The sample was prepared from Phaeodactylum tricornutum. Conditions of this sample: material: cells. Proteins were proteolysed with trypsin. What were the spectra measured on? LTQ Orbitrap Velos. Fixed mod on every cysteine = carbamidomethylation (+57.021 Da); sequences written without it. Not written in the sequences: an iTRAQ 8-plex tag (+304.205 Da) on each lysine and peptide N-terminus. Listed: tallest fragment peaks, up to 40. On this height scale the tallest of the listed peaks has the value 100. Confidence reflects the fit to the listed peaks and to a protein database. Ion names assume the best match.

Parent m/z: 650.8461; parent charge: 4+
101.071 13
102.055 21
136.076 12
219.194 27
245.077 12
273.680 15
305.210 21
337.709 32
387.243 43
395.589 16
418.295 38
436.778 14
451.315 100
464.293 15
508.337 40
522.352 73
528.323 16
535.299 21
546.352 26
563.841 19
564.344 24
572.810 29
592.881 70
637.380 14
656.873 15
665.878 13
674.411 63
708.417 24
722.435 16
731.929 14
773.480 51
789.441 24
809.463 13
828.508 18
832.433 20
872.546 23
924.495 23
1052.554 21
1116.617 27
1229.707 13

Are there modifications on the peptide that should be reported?
Yes. To report: oxidation on M11.

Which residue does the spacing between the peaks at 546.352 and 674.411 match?
The difference is 128.059, which corresponds to glutamine (Q), residue mass 128.059.

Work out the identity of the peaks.
y1+ (451.315), y2+ (522.352), y4+ (722.435), y5+ (809.463), y6+ (924.495), y8+ (1052.554), b1+ (418.295), b2+ (546.352), b3+ (674.411), b4+ (773.480), b5+ (872.546), b7+ (1116.617), b8+ (1229.707), int DE (245.077), imm(Q) (101.071), imm(E) (102.055), tag ion (305.210)

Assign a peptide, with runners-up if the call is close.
{"LQQVVDELTAM(+15.99)GADSAEAK": 0.99}

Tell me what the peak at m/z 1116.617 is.
At m/z 1116.617: b7+, corresponding to the first 7 residues (LQQVVDE), charge 1+.

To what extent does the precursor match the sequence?
Against the calculated m/z of 650.8479, the error is -2.8 ppm.

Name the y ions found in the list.
y1, y2, y4, y5, y6 and y8.

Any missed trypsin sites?
There are none.